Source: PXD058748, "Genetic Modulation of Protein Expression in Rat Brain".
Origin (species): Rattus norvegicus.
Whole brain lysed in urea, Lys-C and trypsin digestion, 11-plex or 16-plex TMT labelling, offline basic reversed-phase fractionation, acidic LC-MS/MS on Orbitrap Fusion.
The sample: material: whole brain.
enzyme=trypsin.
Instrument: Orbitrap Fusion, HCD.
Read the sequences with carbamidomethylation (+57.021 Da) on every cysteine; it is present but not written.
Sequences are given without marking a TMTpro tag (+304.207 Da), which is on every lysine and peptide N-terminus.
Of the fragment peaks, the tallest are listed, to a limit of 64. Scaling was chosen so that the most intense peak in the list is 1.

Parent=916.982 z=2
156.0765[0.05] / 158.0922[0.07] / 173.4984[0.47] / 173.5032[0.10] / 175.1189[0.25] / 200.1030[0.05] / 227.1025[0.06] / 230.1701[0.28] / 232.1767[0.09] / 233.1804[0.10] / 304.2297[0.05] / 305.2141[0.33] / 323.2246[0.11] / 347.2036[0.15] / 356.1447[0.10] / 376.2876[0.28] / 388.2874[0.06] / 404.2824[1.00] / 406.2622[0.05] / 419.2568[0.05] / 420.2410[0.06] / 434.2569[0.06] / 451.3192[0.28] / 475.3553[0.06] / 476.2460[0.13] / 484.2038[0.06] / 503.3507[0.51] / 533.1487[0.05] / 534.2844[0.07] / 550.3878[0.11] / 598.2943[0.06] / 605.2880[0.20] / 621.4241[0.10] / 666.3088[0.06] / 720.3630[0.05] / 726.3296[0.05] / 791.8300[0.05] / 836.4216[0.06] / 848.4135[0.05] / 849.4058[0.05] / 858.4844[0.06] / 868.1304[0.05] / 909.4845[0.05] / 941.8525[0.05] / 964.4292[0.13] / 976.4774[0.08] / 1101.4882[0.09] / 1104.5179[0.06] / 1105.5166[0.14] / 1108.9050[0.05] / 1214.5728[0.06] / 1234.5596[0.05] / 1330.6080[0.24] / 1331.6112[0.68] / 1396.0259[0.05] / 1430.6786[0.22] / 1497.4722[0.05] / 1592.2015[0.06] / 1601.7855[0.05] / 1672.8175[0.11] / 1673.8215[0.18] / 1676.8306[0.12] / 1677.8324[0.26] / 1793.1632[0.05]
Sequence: VVPEEQLEEEATR
Confidence: 0.99
Modified residues: only the fixed ones | Elemental formula: C72[13C]7H130N18[15N]2O29 | Observed mass: 1831.949 Da
Labelled peaks:
y1: 175.1189
y3: 347.2036
y4: 476.2460
y5: 605.2880
y9: 1104.5179
y11: 1330.6080
b1: 404.2824
b2: 503.3507
b5: 858.4844
y1-NH3: 158.0922
a1: 376.2876
a2: 475.3553
internal PEE: 356.1447
internal PEEQ: 484.2038
internal PEEQLE: 726.3296
cleaved tag: 305.2141